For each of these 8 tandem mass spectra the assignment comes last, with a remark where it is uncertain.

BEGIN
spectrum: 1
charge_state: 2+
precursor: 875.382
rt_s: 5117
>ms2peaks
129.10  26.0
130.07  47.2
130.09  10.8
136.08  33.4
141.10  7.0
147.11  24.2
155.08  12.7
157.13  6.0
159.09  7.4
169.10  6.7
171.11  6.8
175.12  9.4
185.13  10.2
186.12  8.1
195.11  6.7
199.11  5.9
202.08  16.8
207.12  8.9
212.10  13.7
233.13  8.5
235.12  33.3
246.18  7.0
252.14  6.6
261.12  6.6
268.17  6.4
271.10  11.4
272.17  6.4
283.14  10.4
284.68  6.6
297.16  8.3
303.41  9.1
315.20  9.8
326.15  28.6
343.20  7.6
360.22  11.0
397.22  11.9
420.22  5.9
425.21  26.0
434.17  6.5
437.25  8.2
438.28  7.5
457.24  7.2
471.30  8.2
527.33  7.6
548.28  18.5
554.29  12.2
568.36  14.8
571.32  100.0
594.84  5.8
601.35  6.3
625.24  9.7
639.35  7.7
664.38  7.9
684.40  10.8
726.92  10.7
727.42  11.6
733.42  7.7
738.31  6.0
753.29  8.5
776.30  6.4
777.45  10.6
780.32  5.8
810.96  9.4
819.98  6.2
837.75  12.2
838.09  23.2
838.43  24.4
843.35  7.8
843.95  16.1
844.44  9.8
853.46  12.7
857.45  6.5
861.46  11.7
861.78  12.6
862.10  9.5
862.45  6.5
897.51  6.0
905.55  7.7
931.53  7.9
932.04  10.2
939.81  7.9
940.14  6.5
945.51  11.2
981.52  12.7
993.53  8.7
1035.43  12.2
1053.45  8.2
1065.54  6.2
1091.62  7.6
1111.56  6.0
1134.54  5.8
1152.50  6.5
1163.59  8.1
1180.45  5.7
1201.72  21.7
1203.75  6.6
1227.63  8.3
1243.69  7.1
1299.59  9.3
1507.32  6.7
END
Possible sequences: unknown

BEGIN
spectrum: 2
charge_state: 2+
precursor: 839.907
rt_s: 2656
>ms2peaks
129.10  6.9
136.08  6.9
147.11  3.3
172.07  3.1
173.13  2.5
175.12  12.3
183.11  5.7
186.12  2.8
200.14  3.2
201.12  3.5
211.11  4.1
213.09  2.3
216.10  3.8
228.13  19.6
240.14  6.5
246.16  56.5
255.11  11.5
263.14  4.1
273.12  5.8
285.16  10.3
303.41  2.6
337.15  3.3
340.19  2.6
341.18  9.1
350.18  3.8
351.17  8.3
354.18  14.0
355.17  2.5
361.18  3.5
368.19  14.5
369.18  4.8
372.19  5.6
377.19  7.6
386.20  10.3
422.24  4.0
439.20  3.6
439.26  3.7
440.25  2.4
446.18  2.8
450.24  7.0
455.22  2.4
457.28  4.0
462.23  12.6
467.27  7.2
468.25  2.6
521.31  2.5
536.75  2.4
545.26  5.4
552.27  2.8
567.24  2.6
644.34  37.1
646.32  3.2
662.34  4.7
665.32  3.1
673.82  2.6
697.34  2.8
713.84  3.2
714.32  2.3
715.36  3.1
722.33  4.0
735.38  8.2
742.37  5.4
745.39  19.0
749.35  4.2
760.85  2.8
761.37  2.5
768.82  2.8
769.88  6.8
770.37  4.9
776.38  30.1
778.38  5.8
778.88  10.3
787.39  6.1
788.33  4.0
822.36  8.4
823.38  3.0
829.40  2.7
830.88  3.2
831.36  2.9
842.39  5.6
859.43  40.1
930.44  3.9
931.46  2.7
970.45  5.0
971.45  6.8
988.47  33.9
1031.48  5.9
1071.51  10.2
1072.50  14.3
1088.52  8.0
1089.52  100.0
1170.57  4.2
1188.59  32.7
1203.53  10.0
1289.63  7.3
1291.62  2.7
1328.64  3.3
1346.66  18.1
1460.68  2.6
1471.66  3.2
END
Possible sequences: not identified

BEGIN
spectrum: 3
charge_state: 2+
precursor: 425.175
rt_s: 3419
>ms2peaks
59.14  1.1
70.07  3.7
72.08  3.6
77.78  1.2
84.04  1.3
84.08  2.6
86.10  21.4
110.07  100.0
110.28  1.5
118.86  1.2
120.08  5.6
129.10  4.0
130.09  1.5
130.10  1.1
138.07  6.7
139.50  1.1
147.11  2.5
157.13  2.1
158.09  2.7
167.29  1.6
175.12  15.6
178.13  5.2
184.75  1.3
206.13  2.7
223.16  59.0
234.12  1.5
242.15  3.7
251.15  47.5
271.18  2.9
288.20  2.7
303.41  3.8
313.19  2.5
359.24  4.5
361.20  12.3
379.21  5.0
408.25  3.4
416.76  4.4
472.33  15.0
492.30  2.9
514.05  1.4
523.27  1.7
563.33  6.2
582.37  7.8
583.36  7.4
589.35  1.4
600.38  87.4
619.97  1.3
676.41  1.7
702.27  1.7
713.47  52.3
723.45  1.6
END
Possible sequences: no confident match

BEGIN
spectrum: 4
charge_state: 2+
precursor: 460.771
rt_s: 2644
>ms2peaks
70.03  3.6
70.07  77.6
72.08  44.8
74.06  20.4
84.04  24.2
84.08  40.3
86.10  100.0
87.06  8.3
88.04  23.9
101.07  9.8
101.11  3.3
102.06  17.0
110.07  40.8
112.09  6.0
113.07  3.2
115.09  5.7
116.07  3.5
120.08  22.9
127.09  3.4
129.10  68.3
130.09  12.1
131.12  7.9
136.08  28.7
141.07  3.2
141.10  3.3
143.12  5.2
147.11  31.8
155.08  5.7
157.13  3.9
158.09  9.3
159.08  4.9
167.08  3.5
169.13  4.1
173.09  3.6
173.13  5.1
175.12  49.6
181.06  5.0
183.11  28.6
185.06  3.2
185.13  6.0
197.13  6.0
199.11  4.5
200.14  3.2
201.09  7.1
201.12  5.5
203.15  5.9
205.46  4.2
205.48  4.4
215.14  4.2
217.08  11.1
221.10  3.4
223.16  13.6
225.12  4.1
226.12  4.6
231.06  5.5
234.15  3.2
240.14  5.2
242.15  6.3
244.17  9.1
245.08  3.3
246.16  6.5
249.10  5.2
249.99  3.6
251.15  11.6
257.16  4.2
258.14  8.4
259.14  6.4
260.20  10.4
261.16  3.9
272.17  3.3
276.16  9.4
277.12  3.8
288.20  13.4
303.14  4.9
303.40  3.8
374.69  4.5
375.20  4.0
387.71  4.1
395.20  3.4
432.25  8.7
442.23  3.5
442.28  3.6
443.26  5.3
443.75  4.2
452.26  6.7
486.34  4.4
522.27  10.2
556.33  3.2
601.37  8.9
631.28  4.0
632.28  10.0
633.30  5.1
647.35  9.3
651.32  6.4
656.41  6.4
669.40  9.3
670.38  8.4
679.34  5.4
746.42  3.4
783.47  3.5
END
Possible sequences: {"YRDIVVR": "very low, 30%", "another sequence or form": "medium, 70%"}
Marked peaks:
m/z 72.08: Imm-V
m/z 86.10: Imm-L/I
m/z 88.04: Imm-D
m/z 112.09: Imm-R-NH3
m/z 136.08: Imm-Y
m/z 158.09: y1-NH3
m/z 175.12: y1
m/z 257.16: y2-NH3
m/z 303.14: b2-NH3
m/z 452.26: precursor-NH3²⁺
m/z 486.34: y4
m/z 601.37: y5
m/z 647.35: b5
m/z 746.42: b6

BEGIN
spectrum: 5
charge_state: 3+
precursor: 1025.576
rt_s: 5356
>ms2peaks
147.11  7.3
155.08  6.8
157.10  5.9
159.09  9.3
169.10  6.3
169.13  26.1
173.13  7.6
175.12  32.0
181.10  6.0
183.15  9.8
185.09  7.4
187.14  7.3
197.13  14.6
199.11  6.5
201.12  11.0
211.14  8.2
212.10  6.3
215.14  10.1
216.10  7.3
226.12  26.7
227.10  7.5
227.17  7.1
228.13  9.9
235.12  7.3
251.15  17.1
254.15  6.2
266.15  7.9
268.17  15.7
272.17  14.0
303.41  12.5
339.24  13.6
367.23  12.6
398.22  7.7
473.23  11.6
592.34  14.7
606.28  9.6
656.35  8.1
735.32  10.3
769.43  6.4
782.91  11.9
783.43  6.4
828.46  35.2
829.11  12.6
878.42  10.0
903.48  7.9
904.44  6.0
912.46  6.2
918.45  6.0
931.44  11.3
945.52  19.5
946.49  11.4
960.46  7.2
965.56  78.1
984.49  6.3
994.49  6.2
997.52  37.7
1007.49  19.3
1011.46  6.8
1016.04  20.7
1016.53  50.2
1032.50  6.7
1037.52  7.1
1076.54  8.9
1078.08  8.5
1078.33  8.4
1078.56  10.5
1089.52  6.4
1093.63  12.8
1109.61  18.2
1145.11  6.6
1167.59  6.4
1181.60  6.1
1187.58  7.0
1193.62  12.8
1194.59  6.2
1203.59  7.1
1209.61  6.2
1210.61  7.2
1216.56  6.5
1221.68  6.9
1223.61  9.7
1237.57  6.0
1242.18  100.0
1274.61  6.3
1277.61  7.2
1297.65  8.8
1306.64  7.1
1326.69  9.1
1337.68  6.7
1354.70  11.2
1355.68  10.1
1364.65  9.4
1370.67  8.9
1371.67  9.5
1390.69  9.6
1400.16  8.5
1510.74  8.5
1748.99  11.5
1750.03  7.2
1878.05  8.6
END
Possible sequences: {"LGPVPQPPAPQDEPVFAQLKPVLGAANPAR": "fairly high, 90%"}
Marked peaks:
m/z 175.12: y1
m/z 254.15: internal-GPV
m/z 266.15: internal-PPA
m/z 268.17: b3
m/z 339.24: a4
m/z 367.23: b4
m/z 592.34: b6
m/z 656.35: y7
m/z 769.43: y8
m/z 965.56: y10
m/z 1093.63: y11
m/z 1109.61: y21²⁺
m/z 1145.11: y22²⁺
m/z 1242.18: y24²⁺
m/z 1326.69: b13
m/z 1748.99: y17
m/z 1878.05: y18

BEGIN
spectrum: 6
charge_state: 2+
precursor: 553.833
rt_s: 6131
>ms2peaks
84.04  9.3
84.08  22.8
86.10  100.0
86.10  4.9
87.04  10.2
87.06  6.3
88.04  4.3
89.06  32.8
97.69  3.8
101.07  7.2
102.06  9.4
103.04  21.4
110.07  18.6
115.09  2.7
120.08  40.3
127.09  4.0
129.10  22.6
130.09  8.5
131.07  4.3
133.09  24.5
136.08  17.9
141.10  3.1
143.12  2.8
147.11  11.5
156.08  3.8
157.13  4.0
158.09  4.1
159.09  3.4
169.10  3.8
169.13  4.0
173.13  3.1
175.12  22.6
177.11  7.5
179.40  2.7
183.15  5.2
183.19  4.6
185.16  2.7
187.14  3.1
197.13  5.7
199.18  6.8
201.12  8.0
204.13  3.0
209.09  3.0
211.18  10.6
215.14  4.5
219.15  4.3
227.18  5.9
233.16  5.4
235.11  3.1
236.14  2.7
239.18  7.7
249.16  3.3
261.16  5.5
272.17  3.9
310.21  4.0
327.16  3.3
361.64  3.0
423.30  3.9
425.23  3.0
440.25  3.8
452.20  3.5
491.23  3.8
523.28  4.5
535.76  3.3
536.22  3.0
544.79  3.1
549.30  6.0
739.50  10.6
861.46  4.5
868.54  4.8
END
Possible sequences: none found

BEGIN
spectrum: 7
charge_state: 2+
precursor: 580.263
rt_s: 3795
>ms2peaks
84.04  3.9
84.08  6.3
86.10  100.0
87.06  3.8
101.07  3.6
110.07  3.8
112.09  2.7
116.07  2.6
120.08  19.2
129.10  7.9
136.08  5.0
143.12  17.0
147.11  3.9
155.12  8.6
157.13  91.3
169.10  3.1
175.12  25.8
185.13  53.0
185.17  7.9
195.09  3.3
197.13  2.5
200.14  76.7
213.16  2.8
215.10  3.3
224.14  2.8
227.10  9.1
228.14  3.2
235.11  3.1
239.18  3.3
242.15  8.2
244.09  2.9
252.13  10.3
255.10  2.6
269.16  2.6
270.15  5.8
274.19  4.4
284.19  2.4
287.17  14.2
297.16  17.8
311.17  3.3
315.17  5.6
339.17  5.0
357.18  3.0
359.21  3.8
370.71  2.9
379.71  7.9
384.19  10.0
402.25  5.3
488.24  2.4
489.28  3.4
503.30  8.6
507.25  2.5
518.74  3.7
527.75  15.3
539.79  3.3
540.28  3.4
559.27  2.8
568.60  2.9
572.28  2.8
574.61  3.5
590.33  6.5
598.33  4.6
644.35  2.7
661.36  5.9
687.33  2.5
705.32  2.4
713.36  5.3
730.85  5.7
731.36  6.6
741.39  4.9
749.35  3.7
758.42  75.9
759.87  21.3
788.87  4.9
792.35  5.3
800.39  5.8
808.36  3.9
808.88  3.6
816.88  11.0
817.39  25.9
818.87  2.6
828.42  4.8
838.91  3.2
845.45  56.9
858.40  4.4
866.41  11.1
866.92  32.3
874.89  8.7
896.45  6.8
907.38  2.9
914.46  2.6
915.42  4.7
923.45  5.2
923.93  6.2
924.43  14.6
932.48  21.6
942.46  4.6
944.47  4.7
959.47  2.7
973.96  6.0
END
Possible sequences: unknown

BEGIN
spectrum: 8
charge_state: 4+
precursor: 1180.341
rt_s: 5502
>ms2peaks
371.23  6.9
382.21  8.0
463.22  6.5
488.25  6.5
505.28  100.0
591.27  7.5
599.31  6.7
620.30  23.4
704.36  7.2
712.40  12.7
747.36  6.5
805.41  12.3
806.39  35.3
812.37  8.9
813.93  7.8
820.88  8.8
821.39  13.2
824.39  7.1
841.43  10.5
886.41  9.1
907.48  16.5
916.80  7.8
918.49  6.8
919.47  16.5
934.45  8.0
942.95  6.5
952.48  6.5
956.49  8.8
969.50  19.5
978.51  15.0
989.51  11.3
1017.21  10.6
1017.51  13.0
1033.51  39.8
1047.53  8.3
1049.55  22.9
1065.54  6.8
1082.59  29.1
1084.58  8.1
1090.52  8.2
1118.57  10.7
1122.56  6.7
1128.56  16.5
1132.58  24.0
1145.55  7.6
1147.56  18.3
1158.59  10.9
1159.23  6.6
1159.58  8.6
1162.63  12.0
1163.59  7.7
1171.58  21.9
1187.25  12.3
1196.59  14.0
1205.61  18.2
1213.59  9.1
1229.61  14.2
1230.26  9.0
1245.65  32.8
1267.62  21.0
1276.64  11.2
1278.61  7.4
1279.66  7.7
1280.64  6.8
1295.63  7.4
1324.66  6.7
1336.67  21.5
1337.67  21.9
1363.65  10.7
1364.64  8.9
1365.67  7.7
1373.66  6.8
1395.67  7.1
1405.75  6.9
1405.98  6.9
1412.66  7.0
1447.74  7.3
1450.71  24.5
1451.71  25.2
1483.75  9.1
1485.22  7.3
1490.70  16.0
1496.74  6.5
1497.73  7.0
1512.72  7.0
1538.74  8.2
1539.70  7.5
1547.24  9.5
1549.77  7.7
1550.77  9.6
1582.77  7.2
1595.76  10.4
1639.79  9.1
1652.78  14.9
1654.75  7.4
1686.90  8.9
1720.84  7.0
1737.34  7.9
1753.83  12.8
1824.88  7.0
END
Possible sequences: unassigned

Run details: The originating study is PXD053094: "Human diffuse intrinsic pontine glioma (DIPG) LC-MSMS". The sample was prepared from Homo sapiens. Sample details: material: anti-Flag immunoprecipitate from whole-cell lysate; extract: Flag affinity pull-down, SDS-PAGE gel bands. Proteolysis was carried out with trypsin. The measurements used Q Exactive HF as the mass spectrometer and HCD for fragmentation.